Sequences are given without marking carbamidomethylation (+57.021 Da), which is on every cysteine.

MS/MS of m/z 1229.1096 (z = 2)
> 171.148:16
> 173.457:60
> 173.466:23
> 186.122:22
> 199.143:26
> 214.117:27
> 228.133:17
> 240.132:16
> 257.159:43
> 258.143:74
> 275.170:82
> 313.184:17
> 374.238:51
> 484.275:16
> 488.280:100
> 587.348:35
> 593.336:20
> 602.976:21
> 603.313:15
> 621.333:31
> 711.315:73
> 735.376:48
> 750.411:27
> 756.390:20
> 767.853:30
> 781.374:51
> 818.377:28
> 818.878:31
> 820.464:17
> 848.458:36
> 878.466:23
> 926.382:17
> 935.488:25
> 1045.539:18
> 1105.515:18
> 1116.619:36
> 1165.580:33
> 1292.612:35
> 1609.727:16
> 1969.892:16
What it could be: {"VVVGEHNLSQNDGTEQYVNVQK": "almost certain"}
Precursor error: +4.7 ppm
Bonds covered: 13 of 21
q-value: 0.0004
Stretches of unproven order: V3-E5, Q10-D12, G13-E15, Q21-K22
Peak annotations: y2 (275.17), y3 (374.24), y4 (488.28), y5 (587.35), y6 (750.41), y7 (878.47), y10 (1165.58), y14 (1609.73), b2 (199.14), b5 (484.28), b6 (621.33), b7 (735.38), b8 (848.46), b9 (935.49), b12 (1292.61), y2-H2O (257.16), y2-NH3 (258.14), b10-H2O (1045.54), a2 (171.15), a6 (593.34), a8 (820.46), int VN-CO (186.12), int VN (214.12), int NL (228.13), int VNV (313.18)

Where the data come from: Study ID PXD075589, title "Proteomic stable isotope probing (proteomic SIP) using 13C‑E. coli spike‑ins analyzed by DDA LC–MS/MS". Sample conditions: organism: mouse gut microbiome with Escherichia coli spike-in; material: feces peptides spiked with E. coli peptides; treatment: 13C-labeled E. coli peptide spike-in; dose: 50 atom% 13C. Digested with trypsin. MS/MS on Orbitrap Fusion, fragmentation by HCD.